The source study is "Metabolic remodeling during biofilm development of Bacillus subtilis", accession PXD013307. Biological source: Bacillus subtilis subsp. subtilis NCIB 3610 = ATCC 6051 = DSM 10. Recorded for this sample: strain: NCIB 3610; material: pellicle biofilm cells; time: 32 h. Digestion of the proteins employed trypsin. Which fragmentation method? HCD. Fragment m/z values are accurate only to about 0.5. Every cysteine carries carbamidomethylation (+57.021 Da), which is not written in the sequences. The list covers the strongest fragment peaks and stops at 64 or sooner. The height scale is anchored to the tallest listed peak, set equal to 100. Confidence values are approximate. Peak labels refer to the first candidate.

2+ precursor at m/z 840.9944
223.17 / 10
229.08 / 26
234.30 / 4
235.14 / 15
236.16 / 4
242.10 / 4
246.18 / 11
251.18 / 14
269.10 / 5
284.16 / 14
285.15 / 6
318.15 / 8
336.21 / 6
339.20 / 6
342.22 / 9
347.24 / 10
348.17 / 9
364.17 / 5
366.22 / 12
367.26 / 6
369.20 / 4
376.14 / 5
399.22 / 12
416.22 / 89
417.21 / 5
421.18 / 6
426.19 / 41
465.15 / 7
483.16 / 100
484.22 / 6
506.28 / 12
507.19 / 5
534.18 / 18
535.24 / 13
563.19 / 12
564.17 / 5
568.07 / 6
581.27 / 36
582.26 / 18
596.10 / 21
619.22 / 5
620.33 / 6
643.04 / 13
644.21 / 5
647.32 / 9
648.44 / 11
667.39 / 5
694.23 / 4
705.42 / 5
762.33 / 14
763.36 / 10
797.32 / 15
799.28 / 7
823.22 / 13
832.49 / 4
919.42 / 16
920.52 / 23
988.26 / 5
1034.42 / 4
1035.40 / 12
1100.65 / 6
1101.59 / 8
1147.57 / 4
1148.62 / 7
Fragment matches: 246.18 y2; 347.24 y3; 484.22 y4; 581.27 y5; 694.23 y6; 919.42 y8; 1034.42 y9; 1147.57 y10; 643.04 y11^2; 284.16 b3; 534.18 b5; 647.32 b6; 762.33 b7; 1100.65 b10; 229.08 y2-17; 563.19 y5-18; 369.20 a4; 506.28 a5; 582.26 y5+i
Ranked matches:
#1 LGLIHIDPQIPHTVK - 99%
Monoisotopic mass: 1679.9723 Da
Share of listed intensity explained: 29%
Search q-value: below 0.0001
Source protein: Amidohydrolase AmhX (amhX, P54983)
Position in protein: 205-219
Organism: Bacillus subtilis
Measured neutral mass: 1679.974 Da
Order taken from the database: L1-L3, P8-Q9, V14-K15